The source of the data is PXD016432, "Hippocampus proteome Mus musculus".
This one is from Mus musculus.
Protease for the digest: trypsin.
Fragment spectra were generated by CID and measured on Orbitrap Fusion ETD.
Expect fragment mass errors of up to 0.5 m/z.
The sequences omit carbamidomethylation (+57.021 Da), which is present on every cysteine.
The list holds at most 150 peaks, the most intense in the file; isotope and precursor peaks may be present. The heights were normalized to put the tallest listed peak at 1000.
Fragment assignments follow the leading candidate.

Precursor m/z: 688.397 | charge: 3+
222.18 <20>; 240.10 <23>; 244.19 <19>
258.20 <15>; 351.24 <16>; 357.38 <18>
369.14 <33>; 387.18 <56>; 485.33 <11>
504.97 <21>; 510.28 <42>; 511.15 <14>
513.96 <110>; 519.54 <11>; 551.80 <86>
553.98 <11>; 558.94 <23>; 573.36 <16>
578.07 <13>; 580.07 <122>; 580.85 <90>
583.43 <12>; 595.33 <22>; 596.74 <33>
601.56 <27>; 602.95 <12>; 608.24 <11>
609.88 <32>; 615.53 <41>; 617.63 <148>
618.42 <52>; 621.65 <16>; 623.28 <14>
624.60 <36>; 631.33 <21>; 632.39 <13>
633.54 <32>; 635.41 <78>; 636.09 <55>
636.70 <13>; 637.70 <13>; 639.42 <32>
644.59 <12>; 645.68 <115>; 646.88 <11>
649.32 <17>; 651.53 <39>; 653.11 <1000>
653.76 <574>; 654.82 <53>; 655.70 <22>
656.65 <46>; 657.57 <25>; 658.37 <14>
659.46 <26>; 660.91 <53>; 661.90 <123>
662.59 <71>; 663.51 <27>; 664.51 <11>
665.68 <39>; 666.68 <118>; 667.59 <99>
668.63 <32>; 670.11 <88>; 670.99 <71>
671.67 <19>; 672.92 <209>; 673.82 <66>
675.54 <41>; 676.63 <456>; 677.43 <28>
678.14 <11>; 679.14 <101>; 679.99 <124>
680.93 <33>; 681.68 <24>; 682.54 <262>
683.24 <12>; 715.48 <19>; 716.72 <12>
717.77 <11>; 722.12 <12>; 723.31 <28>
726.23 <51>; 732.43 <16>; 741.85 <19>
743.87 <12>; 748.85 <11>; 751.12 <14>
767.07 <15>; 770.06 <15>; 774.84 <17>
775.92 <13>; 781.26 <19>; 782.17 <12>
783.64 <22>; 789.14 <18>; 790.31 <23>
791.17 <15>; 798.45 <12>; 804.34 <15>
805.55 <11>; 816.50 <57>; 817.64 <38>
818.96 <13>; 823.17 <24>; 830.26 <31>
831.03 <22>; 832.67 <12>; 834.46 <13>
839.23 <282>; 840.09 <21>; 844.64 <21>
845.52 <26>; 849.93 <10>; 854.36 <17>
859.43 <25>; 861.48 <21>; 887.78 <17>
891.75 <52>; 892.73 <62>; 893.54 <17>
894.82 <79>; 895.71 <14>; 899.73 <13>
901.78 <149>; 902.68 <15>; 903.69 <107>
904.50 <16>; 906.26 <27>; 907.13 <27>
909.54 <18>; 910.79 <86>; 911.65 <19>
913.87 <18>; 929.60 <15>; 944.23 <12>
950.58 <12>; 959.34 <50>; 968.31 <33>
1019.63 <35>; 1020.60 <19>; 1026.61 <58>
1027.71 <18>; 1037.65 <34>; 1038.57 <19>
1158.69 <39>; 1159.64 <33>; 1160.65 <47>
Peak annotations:
b2-H2O	240.10
b3-H2O	369.14
b3	387.18
y9(2+)	513.96
y17(3+)	645.68
y12-H2O(2+)	653.11
y12(2+)	661.90
parent-H2O(3+)	682.54
y7	816.50
y7 isotope	817.64
y15(2+)	839.23
b16-H2O(2+)	901.78
y16(2+)	903.69
b16(2+)	910.79
y9	1026.61
y9 isotope	1027.71
b9	1037.65
b9 isotope	1038.57
ID: EKEPEKPAKPLTTEKLPK
Reliability: 0.99
Not ruled out: none
Mods: none
Molecular formula: C93H159N23O29
Calculated mass: 2062.1674 Da
Backbone bonds with an ion: 7 of 17
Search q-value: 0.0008
Observed mass: 2062.169 Da
Order not fixed by the main ion series: P4-K6, P7-K9, P10-L11, T12-L16, P17-K18